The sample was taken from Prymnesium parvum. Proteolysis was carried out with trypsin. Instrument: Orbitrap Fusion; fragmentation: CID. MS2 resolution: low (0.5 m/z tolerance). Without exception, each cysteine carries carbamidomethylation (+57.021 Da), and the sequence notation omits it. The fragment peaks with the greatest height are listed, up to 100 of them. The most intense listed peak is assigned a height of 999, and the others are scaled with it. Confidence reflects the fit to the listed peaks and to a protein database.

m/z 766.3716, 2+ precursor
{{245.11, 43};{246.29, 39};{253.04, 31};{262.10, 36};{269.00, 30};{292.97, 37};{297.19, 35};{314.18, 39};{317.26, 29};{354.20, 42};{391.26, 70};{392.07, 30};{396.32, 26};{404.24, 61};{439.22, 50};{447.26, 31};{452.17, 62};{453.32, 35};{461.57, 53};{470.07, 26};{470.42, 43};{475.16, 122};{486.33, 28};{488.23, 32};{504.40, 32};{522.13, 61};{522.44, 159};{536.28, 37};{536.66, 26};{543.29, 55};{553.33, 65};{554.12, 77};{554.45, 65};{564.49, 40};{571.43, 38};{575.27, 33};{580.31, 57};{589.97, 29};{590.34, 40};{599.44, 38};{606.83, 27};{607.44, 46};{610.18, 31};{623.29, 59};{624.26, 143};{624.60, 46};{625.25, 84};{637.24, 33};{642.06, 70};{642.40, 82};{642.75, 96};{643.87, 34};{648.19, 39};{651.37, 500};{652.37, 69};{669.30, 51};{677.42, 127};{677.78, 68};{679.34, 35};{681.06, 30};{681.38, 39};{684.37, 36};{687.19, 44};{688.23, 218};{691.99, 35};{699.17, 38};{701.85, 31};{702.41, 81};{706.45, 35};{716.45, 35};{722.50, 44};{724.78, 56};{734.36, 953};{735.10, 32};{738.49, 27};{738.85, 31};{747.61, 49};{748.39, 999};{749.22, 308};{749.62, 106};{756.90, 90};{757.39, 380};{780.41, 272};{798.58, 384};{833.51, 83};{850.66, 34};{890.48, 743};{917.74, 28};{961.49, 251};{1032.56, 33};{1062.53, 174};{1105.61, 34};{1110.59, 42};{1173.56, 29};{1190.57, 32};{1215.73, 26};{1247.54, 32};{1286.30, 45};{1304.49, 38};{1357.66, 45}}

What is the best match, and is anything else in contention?
GVAGGQTAGVGSDASAAR, high

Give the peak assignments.
314.18,a5
317.26,y3
404.24,y4
452.17,b6-H2O
470.42,b6
475.16,y5
543.29,a7
553.33,b7-H2O
571.43,b7
590.34,y6
624.26,b8-H2O or y14++
642.40,b8
677.42,y7
681.38,b9-H2O
688.23,y16++
716.45,y8-H2O
734.36,y8
757.39,prec-H2O++
780.41,b10-H2O
798.58,b10
833.51,y9
890.48,y10
961.49,y11
1062.53,y12
1110.59,b14-H2O
1173.56,y13-NH3
1190.57,y13
1215.73,b15